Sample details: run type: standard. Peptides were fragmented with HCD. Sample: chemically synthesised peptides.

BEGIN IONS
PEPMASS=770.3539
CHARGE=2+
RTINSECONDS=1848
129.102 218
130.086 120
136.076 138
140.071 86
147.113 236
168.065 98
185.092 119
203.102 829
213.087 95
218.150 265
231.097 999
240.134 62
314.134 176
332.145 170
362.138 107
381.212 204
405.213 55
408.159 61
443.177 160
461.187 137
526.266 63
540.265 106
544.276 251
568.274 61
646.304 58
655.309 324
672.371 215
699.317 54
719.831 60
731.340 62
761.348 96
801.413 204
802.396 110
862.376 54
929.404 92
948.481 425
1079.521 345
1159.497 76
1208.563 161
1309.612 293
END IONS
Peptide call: TETEMFEKYYAK
Confidence: 0.99
Chemical formula: C70H102N14O23S | Calculated mass: 1538.6963 Da | Error: -2.0 ppm | Backbone bonds with an ion: 11 of 11 | Neutral mass: 1538.693 Da | Stretches of unproven order: none
Fragment assignments:
y1-H2O+	129.102
y1-NH3+	130.086
imm Y	136.076
y1+	147.113
a2+	203.102
b2-H2O+	213.087
y2+	218.150
b2+	231.097
b3-H2O+	314.134
b3+	332.145
int(TEM)	362.138
y3+	381.212
int(FEK)	405.213
int(EMF)	408.159
b4-H2O+	443.177
b4+	461.187
y4-H2O+	526.266
y8++	540.265
y4+	544.276
int(FEKY)	568.274
y10-H2O++	646.304
y10++	655.309
y5+	672.371
y11++	719.831
precursor-H2O++	761.348
y6+	801.413
y7+	948.481
y8+	1079.521
b9+	1159.497
y9+	1208.563
y10+	1309.612